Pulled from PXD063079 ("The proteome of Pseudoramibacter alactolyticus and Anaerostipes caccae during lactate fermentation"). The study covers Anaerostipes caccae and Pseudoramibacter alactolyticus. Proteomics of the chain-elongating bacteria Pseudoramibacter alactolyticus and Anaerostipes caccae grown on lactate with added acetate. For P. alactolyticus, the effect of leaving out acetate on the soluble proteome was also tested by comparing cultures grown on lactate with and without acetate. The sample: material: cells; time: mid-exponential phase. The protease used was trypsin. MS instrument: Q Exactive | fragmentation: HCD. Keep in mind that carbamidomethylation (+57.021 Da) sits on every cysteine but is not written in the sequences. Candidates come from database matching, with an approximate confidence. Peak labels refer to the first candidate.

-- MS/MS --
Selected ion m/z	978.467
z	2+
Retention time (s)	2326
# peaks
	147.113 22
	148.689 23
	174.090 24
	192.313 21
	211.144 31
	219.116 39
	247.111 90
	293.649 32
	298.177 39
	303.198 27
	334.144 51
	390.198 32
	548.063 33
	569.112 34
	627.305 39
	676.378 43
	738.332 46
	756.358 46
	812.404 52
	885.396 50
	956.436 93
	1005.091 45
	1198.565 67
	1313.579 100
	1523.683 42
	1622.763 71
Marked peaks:
1313.579 y11
956.436 y8
247.111 b2
1622.763 y14
1198.565 y10
334.144 b3
885.396 y7
738.332 y6-H2O
756.358 y6
298.177 internal-SPL
627.305 y5
219.116 a2
211.144 internal-PL
147.113 y1
Putative IDs:
1. M[+15.9949]VSPLVDEIAEEHDEVK | 0.99
Monoisotopic mass: 1954.9194 Da; Backbone bonds with an ion: 9 of 16; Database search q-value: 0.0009; Protein: Thioredoxin (trxA, E6MII7); Order not fixed by the main ion series: M1-V2, P4-V6, E8-I9, H13-V16